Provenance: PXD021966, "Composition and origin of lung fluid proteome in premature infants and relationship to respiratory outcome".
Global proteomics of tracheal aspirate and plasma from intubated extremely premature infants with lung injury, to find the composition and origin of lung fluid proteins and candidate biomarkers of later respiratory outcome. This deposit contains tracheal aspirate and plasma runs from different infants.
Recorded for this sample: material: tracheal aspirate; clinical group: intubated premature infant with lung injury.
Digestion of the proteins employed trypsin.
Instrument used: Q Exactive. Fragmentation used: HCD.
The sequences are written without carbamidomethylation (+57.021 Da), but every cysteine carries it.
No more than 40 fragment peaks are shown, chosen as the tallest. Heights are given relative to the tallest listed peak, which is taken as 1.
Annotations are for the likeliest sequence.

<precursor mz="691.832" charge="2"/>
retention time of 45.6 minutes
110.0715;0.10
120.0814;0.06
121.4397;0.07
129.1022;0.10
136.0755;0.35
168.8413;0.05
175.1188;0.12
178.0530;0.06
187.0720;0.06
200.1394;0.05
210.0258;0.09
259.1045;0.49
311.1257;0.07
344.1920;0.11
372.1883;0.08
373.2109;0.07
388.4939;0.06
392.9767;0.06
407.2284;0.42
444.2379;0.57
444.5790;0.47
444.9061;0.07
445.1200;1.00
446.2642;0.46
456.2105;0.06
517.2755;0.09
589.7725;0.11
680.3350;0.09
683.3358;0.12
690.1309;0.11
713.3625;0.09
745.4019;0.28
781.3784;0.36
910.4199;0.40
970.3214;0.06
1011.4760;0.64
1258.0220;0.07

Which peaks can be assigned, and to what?
- 175.1188: y1
- 517.2755: y4
- 680.3350: y5
- 781.3784: y6
- 910.4199: y7
- 1011.4760: y8
- 259.1045: b3
- 372.1883: b4
- 456.2105: b5-NH3
- 344.1920: a4
- 136.0755: Y immonium

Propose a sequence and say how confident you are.
- SGNLTETYVQDR [0.99]